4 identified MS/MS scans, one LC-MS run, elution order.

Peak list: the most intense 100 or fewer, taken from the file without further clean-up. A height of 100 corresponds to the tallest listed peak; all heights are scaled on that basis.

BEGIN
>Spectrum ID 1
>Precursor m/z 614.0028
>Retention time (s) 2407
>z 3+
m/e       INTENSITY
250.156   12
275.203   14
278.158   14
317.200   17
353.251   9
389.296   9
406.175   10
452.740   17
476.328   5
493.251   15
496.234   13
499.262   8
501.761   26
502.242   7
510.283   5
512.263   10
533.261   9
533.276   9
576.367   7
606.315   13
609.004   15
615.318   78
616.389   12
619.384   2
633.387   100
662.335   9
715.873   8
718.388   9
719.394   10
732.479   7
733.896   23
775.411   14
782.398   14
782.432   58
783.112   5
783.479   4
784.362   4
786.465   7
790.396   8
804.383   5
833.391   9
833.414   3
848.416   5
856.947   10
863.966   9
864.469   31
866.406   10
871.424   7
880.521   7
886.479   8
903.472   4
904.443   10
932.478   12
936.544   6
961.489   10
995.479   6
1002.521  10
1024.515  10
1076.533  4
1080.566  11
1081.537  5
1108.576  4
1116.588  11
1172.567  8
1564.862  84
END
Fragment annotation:
ion	m/z
y6	633.387
y14++	782.432
y6++	317.200
b6	775.411
y2	275.203
b8	961.489
b7	904.443
y15++	863.966
int. VNRE	499.262
y5	576.367
y9	936.544
Assignment: LYVNREEGFVGTSLKK
Est. probability: 0.99
Competing matches: none close
Formula: C83H134N22O25
Explained intensity: 28%
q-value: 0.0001
Stretches of unproven order: V3-E6, F9-V10, T12-L14

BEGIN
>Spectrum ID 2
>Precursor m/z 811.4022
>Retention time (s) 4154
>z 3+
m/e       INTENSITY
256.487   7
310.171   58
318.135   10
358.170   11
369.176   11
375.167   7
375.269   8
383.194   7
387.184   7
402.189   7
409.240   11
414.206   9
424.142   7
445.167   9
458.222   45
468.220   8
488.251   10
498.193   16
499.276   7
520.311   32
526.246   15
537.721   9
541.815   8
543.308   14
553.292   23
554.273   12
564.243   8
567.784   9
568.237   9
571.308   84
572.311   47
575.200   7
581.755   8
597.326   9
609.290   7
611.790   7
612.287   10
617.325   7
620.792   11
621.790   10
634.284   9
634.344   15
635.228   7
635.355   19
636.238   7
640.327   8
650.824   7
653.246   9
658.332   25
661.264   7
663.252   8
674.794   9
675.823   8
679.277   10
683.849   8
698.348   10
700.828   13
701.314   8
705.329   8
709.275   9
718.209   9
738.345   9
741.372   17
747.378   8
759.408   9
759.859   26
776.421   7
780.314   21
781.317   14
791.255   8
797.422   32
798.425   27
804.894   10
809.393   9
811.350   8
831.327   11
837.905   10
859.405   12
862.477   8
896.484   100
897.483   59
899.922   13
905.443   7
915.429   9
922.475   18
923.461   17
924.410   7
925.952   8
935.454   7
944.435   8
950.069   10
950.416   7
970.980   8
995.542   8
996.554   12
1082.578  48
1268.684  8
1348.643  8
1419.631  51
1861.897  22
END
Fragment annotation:
ion	m/z
y7	896.484
b6	571.308
y7 M+1	897.483
y2	310.171
b14-H2O	1419.631
y9	1082.578
b6 M+1	572.311
b5	458.222
y4	520.311
y6	797.422
y6 M+1	798.425
b7	658.332
b6-H2O	553.292
y16	1861.897
b8-H2O	741.372
y5	634.344
a6	543.308
b4-H2O	369.176
y13-NH3++	747.378
y8	995.542
b7-H2O	640.327
b4	387.184
y5-NH3	617.325
Assignment: LGSEAISTYENGQSVVYNPLYK
Est. probability: 0.99
Competing matches: none close
Formula: C109H166N26O37
Explained intensity: 50%
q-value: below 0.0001
Stretches of unproven order: L1-E4, T8-Q13, P19-L20, Y21-K22

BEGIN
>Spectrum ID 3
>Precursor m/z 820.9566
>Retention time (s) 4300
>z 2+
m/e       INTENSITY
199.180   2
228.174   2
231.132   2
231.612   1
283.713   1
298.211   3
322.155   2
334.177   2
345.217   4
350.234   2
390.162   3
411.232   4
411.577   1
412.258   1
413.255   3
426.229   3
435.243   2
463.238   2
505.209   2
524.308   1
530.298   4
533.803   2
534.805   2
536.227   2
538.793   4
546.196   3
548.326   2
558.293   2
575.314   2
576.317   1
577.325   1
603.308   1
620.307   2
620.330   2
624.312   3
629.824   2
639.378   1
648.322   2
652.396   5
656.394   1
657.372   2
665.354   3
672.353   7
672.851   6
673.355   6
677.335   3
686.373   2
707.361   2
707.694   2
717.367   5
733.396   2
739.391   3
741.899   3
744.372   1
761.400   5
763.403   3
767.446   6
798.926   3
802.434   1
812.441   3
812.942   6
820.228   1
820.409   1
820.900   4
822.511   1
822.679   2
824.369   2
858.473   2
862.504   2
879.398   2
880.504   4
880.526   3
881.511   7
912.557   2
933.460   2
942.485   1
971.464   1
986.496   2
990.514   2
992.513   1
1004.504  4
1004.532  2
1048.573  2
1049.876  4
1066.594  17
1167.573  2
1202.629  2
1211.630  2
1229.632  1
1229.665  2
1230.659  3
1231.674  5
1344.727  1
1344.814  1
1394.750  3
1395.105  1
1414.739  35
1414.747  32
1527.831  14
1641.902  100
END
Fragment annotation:
ion	m/z
y11	1414.739
y8	1066.594
y12	1527.831
y10++	672.353
y10++ M+2	673.355
y10++ M+1	672.851
p-NH3++ M+1	812.942
y5	652.396
b6	761.400
y7	880.504
y3	411.232
b12-NH3++	739.391
p-NH3++	812.441
b3	298.211
a2	199.180
y8++	533.803
b5-NH3	558.293
y7-H2O	862.504
y2-NH3	231.132
y8-H2O	1048.573
y9-H2O	1211.630
int. YWL	463.238
y9	1229.665
b5	575.314
b6-NH3	744.372
y4	524.308
b4	412.258
Assignment: IIANYWLDKIYTK
Est. probability: 0.99
Competing matches: none close
Formula: C80H121N17O20
Explained intensity: 32%
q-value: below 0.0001
Stretches of unproven order: L7-D8, Y11-K13

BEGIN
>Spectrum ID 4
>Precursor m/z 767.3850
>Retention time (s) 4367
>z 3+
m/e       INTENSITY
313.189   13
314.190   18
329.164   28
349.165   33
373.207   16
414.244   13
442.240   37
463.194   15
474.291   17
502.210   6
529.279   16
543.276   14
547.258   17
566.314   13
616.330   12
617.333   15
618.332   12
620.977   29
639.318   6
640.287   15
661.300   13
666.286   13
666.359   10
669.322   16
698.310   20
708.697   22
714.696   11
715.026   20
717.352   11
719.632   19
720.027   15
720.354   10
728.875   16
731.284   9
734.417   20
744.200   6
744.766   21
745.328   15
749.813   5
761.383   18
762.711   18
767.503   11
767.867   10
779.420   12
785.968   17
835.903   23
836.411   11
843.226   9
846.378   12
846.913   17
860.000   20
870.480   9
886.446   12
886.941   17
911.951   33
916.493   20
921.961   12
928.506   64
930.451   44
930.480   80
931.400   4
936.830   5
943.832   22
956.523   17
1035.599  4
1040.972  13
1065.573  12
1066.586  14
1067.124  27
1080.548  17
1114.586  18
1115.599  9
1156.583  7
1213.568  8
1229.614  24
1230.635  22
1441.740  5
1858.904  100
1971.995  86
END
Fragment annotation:
ion	m/z
y17	1858.904
y18	1971.995
y9	928.506
b4	442.240
b3	329.164
y11	1229.614
y10	1114.586
p-H2O+++	761.383
y16++ M+1	886.941
y13++	728.875
b5	529.279
y19+++	720.027
int. PSK	313.189
y16++	886.446
y6	616.330
y10 M+1	1115.599
Assignment: AAWISTVDNIDWPSKPGLSDK
Est. probability: 0.90
Competing matches: none close
Formula: C104H158N26O33
Explained intensity: 32%
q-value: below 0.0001
Stretches of unproven order: T6-D8, N9-I10, P13-K15, P16-K21

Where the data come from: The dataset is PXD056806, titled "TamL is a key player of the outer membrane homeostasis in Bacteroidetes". The sample was sourced from Flavobacterium johnsoniae. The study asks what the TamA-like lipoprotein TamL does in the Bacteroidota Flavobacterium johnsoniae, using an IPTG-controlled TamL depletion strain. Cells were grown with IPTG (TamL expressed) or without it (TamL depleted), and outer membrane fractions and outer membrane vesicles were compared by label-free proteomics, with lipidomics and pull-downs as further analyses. The sample: medium: CYE medium. Proteolytic enzyme: trypsin. Tandem mass spectra were obtained on timsTOF Pro.